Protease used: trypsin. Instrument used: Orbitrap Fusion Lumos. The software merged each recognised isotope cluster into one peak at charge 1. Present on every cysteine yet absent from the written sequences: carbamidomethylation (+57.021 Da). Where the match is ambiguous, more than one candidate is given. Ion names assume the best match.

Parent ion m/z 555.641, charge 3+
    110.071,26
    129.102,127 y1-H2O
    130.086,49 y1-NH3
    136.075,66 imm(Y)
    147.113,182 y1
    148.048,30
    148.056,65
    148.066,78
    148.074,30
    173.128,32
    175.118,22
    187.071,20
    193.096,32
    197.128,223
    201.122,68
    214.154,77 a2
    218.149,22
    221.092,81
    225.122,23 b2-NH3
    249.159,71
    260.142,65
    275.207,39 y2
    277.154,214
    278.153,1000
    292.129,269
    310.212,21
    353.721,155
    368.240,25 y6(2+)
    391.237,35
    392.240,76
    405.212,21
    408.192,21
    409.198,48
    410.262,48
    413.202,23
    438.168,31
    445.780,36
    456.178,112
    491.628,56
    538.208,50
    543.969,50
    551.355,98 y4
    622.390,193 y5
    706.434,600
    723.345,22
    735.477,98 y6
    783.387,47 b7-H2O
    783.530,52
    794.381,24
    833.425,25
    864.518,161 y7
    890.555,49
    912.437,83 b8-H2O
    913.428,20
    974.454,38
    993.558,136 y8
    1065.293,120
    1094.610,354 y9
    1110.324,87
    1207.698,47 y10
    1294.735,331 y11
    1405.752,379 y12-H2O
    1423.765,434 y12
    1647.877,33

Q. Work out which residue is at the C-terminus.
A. Lysine, written K.

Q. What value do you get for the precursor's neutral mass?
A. 1663.901 Da, the result of (m/z minus 1.00728) times 3.

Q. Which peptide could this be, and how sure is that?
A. QIESLTEELAYLKK
Estimated confidence: very strong
Lower-ranked matches: none in contention